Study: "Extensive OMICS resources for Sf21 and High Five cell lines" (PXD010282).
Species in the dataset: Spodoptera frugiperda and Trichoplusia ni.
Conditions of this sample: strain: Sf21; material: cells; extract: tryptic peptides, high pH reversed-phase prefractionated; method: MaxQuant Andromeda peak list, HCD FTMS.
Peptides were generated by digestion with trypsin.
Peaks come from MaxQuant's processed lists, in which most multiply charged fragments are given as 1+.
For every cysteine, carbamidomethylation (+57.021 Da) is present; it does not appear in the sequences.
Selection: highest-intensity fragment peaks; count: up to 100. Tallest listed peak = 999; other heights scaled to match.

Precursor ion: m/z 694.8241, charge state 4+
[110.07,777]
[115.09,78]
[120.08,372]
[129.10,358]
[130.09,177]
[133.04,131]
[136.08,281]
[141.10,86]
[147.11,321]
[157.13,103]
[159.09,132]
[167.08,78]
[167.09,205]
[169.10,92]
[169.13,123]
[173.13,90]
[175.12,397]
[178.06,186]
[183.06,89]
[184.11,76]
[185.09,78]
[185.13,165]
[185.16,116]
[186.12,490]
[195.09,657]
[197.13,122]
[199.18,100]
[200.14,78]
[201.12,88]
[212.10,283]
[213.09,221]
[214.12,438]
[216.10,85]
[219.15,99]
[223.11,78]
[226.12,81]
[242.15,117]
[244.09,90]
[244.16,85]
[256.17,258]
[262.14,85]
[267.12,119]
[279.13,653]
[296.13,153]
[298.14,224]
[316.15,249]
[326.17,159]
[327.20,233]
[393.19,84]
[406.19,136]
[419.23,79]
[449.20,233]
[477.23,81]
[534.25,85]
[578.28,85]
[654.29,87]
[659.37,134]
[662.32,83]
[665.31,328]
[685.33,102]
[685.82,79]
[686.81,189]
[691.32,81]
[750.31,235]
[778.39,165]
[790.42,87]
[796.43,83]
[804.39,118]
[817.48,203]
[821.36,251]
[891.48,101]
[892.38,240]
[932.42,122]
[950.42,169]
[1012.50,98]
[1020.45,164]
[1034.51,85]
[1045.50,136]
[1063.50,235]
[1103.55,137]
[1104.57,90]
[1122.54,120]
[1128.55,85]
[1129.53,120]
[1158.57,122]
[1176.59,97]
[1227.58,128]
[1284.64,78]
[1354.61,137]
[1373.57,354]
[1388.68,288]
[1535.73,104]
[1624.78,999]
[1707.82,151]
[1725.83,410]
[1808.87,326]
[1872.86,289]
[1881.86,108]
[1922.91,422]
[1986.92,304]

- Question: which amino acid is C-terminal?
  Residue: lysine (K).

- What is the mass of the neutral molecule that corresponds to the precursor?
  M = (m/z − 1.00728) × 4 = 2775.267 Da.

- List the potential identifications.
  {"GHTGSVDQLCWHASHPDLLSTASGDK": "confident, 99%"}

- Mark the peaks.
  110.07: imm H, 129.10: y1-H2O, 130.09: y1-NH3, 133.04: imm C(cam), 147.11: y1, 159.09: imm W, 167.09: a2, 195.09: b2, 216.10: internal-ASG, 262.14: y2, 296.13: b3, 326.17: internal-PDL, 393.19: internal-ASHP, 406.19: y4, 477.23: y5, 578.28: y6, 654.29: b7, 665.31: y7, 691.32: y14-NH3^2, 778.39: y8, 891.48: y9, 932.42: y17-H2O^2, 1103.55: y11, 1535.73: y15, 1881.86: y17

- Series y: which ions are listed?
  y1, y2, y4, y5, y6, y7, y8, y9, y11, y15 and y17.